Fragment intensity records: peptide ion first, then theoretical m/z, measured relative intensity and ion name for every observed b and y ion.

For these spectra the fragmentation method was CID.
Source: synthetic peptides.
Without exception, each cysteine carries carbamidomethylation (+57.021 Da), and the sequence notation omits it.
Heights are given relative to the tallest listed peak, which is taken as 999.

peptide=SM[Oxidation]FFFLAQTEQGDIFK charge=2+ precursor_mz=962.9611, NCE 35
(294.1812,76) (y2)
(382.1431,104) (b3)
(407.2653,87) (y3)
(469.2349,2) (y8 2+)
(522.2922,64) (y4)
(529.2115,81) (b4)
(533.2642,1) (y9 2+)
(568.7828,5) (y10 2+)
(579.3137,253) (y5)
(625.3248,4) (y11 2+)
(676.2800,126) (b5)
(698.8590,33) (y12 2+)
(707.3723,286) (y6)
(772.3932,118) (y13 2+)
(789.3640,302) (b6)
(836.4149,301) (y7)
(845.9274,69) (y14 2+)
(860.4011,299) (b7)
(919.4451,66) (y15 2+)
(937.4625,666) (y8)
(988.4597,138) (b8)
(1065.5211,545) (y9)
(1089.5073,138) (b9)
(1136.5582,999) (y10)
(1218.5499,102) (b10)
(1249.6423,506) (y11)
(1346.6085,149) (b11)
(1396.7107,339) (y12)
(1403.6300,54) (b12)
(1518.6570,95) (b13)
(1543.7792,91) (y13)
(1631.7410,148) (b14)
(1690.8475,62) (y14)
(1778.8094,86) (b15)

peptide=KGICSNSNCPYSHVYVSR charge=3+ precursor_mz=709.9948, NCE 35
(230.1228,11) (b4 2+)
(262.1510,69) (y2)
(299.2078,33) (b3)
(312.1792,14) (y5 2+)
(361.2194,51) (y3)
(374.1763,19) (b7 2+)
(380.7086,111) (y6 2+)
(424.2247,36) (y7 2+)
(431.1978,103) (b8 2+)
(459.2384,93) (b4)
(511.2131,179) (b9 2+)
(524.2827,521) (y4)
(546.2704,74) (b5)
(554.2827,331) (y9 2+)
(623.3511,465) (y5)
(634.2980,227) (y10 2+)
(641.2712,38) (b11 2+)
(660.3134,241) (b6)
(691.3195,384) (y11 2+)
(734.8355,91) (y12 2+)
(747.3454,116) (b7)
(753.3167,999) (b13 2+)
(760.4100,348) (y6)
(791.8570,229) (y13 2+)
(802.8508,141) (b14 2+)
(835.3730,235) (y14 2+)
(847.4421,381) (y7)
(861.3883,176) (b8)
(884.3825,121) (b15 2+)
(915.3883,208) (y15 2+)
(933.9167,98) (b16 2+)
(971.9304,36) (y16 2+)
(977.4327,350) (b17 2+)
(1000.4411,611) (y17 2+)
(1010.5054,116) (y8)
(1021.4190,272) (b9)
(1107.5582,351) (y9)
(1118.4717,26) (b10)
(1267.5889,28) (y10)
(1281.5350,52) (b11)
(1368.5671,33) (b12)
(1381.6317,5) (y11)
(1468.6638,14) (y12)
(1582.7067,2) (y13)
(1669.7388,5) (y14)

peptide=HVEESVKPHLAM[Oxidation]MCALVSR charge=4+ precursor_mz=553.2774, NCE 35
(175.1190,61) (y1)
(181.1133,15) (y3 2+)
(237.1346,77) (b2)
(237.6554,70) (y4 2+)
(248.1135,10) (b4 2+)
(262.1510,125) (y2)
(270.4766,10) (b7 3+)
(273.1739,21) (y5 2+)
(341.1638,56) (b6 2+)
(348.5138,72) (b9 3+)
(353.1892,81) (y6 2+)
(361.2194,463) (y3)
(366.1772,32) (b3)
(386.2085,214) (b10 3+)
(405.2112,20) (b7 2+)
(409.8875,243) (b11 3+)
(418.7095,202) (y7 2+)
(435.5472,20) (y11 3+)
(458.8993,927) (b12 3+)
(474.3035,606) (y4)
(492.2272,173) (y8 2+)
(495.2198,131) (b4)
(510.5965,44) (y13 3+)
(522.2671,388) (b9 2+)
(527.7457,186) (y9 2+)
(545.3406,999) (y5)
(555.9230,1) (b14 3+)
(572.6299,85) (y15 3+)
(582.2518,87) (b5)
(584.2878,83) (y10 2+)
(614.3276,285) (b11 2+)
(615.6442,100) (y16 3+)
(650.3196,79) (b17 3+)
(652.8173,56) (y11 2+)
(658.6584,88) (y17 3+)
(679.3303,332) (b18 3+)
(681.3203,191) (b6)
(687.8453,314) (b12 2+)
(691.6812,151) (y18 3+)
(701.3436,122) (y12 2+)
(705.3712,300) (y6)
(753.3656,347) (b13 2+)
(765.3911,77) (y13 2+)
(809.4152,50) (b7)
(814.9253,151) (y14 2+)
(833.3809,110) (b14 2+)
(836.4117,158) (y7)
(858.4413,19) (y15 2+)
(868.8995,377) (b15 2+)
(906.4680,20) (b8)
(922.9626,10) (y16 2+)
(925.4415,96) (b16 2+)
(983.4471,45) (y8)
(987.4839,7) (y17 2+)
(1054.4843,9) (y9)
(1156.6110,6) (b10)
(1529.7749,3) (y13)